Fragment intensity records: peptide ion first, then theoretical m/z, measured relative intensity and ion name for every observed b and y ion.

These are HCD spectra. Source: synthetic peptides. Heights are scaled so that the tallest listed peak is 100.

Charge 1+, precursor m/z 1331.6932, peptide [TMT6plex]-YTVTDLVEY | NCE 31
393.234|12.0 <b1>
494.281|20.0 <b2>
593.350|18.0 <b3>
694.397|12.0 <b4>
809.424|100.0 <b5>
922.508|53.0 <b6>
1021.577|34.0 <b7>
1150.619|18.0 <b8>

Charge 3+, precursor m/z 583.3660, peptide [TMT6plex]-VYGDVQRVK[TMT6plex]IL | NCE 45
245.186|1.0 <y2>
329.239|44.0 <b1>
492.302|14.0 <b2>
524.293|4.0 <b7²⁺>
542.874|29.0 <y7²⁺>
549.323|16.0 <b3>
573.827|2.0 <b8²⁺>
602.444|20.0 <y3>
628.898|3.0 <y9²⁺>
664.350|100.0 <b4>
701.512|14.0 <y4>
710.430|7.0 <y10²⁺>
763.419|12.0 <b5>
891.477|5.0 <b6>
1084.740|1.0 <y7>
1146.647|2.0 <b8>
1419.852|3.0 <y10>

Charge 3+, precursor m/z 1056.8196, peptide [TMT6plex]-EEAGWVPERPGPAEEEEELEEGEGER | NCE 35
175.119|57.0 <y1>
304.162|3.0 <y2>
359.213|43.0 <b1>
361.183|57.0 <y3>
488.255|48.0 <b2>
490.226|3.0 <y4>
547.247|61.0 <y5>
559.292|26.0 <b3>
616.314|51.0 <b4>
642.333|31.0 <b9²⁺>
676.290|41.0 <y6>
719.370|6.0 <b11²⁺>
802.393|93.0 <b5>
803.415|29.0 <b13²⁺>
805.332|12.0 <y7>
866.363|3.0 <y15²⁺>
867.936|16.0 <b14²⁺>
901.462|100.0 <b6>
918.416|33.0 <y8>
932.457|12.0 <b15²⁺>
943.400|16.0 <y17²⁺>
996.979|17.0 <b16²⁺>
1021.451|29.0 <y18²⁺>
1047.459|31.0 <y9>
1061.500|24.0 <b17²⁺>
1126.021|47.0 <b18²⁺>
1127.557|15.0 <b8>
1134.499|48.0 <y20²⁺>
1176.501|23.0 <y10>
1182.563|17.0 <b19²⁺>
1184.033|16.0 <y21²⁺>
1247.085|28.0 <b20²⁺>
1277.072|9.0 <y22²⁺>
1283.658|6.0 <b9>
1305.544|45.0 <y11>
1311.606|19.0 <b21²⁺>
1340.117|5.0 <b22²⁺>
1341.102|33.0 <y24²⁺>
1404.638|10.0 <b23²⁺>
1405.623|32.0 <y25²⁺>
1434.587|19.0 <y12>
1497.670|25.0 <b25²⁺>
1563.629|12.0 <y13>
1634.666|6.0 <y14>
1731.719|11.0 <y15>
1788.741|10.0 <y16>
1885.793|39.0 <y17>

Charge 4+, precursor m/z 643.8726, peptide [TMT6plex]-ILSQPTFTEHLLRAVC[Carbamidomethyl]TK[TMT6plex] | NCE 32
343.254|20.0 <b1>
376.276|37.0 <y1>
442.934|22.0 <y9³⁺>
456.338|25.0 <b2>
477.323|9.0 <y2>
482.284|9.0 <y6²⁺>
485.948|4.0 <y10³⁺>
519.631|10.0 <y11³⁺>
538.826|20.0 <y7²⁺>
543.370|28.0 <b3>
568.654|13.0 <y12³⁺>
589.344|7.0 <b13³⁺>
595.368|44.0 <y8²⁺>
602.336|6.0 <y13³⁺>
613.023|4.0 <b14³⁺>
634.687|46.0 <y14³⁺>
637.354|26.0 <y3>
646.045|5.0 <b15³⁺>
663.898|77.0 <y9²⁺>
671.429|100.0 <b4>
692.377|10.0 <b10²⁺>
728.419|40.0 <y10²⁺>
736.422|6.0 <y4>
748.919|4.0 <b11²⁺>
778.943|87.0 <y11²⁺>
805.461|13.0 <b12²⁺>
807.460|11.0 <y5>
852.477|83.0 <y12²⁺>
869.529|19.0 <b6>
903.001|34.0 <y13²⁺>
951.527|57.0 <y14²⁺>
1016.598|6.0 <b7>
1246.688|10.0 <b9>

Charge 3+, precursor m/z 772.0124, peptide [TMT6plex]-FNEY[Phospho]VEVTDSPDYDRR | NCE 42
166.114|70.0 <y2²⁺>
175.119|79.0 <y1>
223.627|7.0 <y3²⁺>
305.159|61.0 <y4²⁺>
331.220|34.0 <y2>
362.672|4.0 <y5²⁺>
377.239|25.0 <b1>
411.199|20.0 <y6²⁺>
454.715|47.0 <y7²⁺>
491.282|27.0 <b2>
562.752|4.0 <y9²⁺>
609.310|6.0 <y4>
620.324|100.0 <b3>
724.337|2.0 <y5>
726.342|2.0 <y12²⁺>
821.390|3.0 <y6>
863.354|56.0 <b4>
908.422|5.0 <y7>
962.422|21.0 <b5>
1091.465|25.0 <b6>
1190.533|2.0 <b7>
1406.608|2.0 <b9>

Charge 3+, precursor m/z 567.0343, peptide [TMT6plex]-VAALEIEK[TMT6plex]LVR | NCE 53
175.119|84.0 <y1>
274.187|10.0 <y2>
329.239|55.0 <b1>
372.768|4.0 <y4²⁺>
387.271|9.0 <y3>
400.276|76.0 <b2>
471.313|100.0 <b3>
493.832|3.0 <y6²⁺>
584.397|35.0 <b4>
656.916|3.0 <b8²⁺>
685.932|1.0 <y10²⁺>
713.440|35.0 <b5>
744.529|5.0 <y4>
826.524|6.0 <b6>
873.572|3.0 <y5>
955.566|5.0 <b7>
986.656|2.0 <y6>
1115.699|1.0 <y7>
1228.783|2.0 <y8>
1370.857|2.0 <y10>

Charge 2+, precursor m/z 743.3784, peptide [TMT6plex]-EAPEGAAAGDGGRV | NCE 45
274.187|2.0 <y2>
359.213|100.0 <b1>
388.230|88.0 <y4>
430.250|42.0 <b2>
503.257|3.0 <y5>
527.303|3.0 <b3>
560.279|4.0 <y6>
631.316|3.0 <y7>
656.345|9.0 <b4>
702.353|3.0 <y8>
713.367|19.0 <b5>
773.390|1.0 <y9>
784.404|17.0 <b6>
830.411|13.0 <y10>
855.441|8.0 <b7>
926.478|3.0 <b8>
959.454|3.0 <y11>
1056.507|9.0 <y12>
1098.526|3.0 <b10>
1127.544|6.0 <y13>

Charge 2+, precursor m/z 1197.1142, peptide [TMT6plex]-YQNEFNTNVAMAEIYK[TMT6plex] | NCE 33
376.276|94.7 <y1>
393.234|47.4 <b1>
521.292|47.4 <b2>
539.339|100.0 <y2>
635.335|31.6 <b3>
652.423|68.4 <y3>
764.378|63.1 <b4>
781.466|36.8 <y4>
852.503|47.4 <y5>
911.446|36.8 <b5>
983.543|31.6 <y6>
1025.489|26.3 <b6>
1054.580|52.6 <y7>
1126.537|15.8 <b7>
1153.649|15.8 <y8>
1240.580|26.3 <b8>
1267.692|10.5 <y9>
1339.648|26.3 <b9>
1368.740|10.5 <y10>
1410.685|15.8 <b10>
1482.782|15.8 <y11>
1541.726|10.5 <b11>
1629.851|5.3 <y12>
1741.805|5.3 <b13>

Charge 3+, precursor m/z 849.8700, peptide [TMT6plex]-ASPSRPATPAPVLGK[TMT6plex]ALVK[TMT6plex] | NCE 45
301.207|43.0 <b1>
364.716|5.0 <b5²⁺>
376.276|100.0 <y1>
388.239|48.0 <b2>
475.344|27.0 <y2>
485.292|8.0 <b3>
499.285|4.0 <b8²⁺>
537.376|7.0 <y6²⁺>
572.324|9.0 <b4>
583.330|13.0 <b10²⁺>
588.428|17.0 <y3>
593.918|7.0 <y7²⁺>
631.856|12.0 <b11²⁺>
659.465|23.0 <y4>
681.391|7.0 <b12²⁺>
691.979|7.0 <y9²⁺>
728.425|16.0 <b5>
737.933|4.0 <b13²⁺>
766.443|4.0 <b14²⁺>
910.592|4.0 <y14²⁺>
945.072|19.0 <b15²⁺>
997.563|7.0 <b8>
1037.133|4.0 <b17²⁺>
1073.745|9.0 <y6>
1165.653|8.0 <b10>
1186.829|6.0 <y7>
1361.774|4.0 <b12>
1531.879|4.0 <b14>

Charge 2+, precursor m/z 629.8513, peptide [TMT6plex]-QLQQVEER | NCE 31
175.119|51.0 <y1>
304.162|98.0 <y2>
358.229|40.0 <b1>
433.204|2.0 <y3>
471.313|16.0 <b2>
599.371|23.0 <b3>
660.331|8.0 <y5>
727.430|33.0 <b4>
788.390|15.0 <y6>
826.498|33.0 <b5>
901.474|37.0 <y7>
955.541|100.0 <b6>
1084.584|39.0 <b7>

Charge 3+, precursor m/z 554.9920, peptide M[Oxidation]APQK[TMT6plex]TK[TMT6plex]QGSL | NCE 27
132.102|1.0 <y1>
219.080|19.0 <b2>
219.134|2.0 <y2>
401.228|3.0 <b5²⁺>
404.214|4.0 <y4>
451.752|2.0 <b6²⁺>
610.392|9.0 <y7²⁺>
630.381|12.0 <b7²⁺>
674.422|5.0 <y8²⁺>
694.410|4.0 <b8²⁺>
722.948|100.0 <y9²⁺>
758.467|3.0 <y10²⁺>
761.472|3.0 <y5>
862.520|6.0 <y6>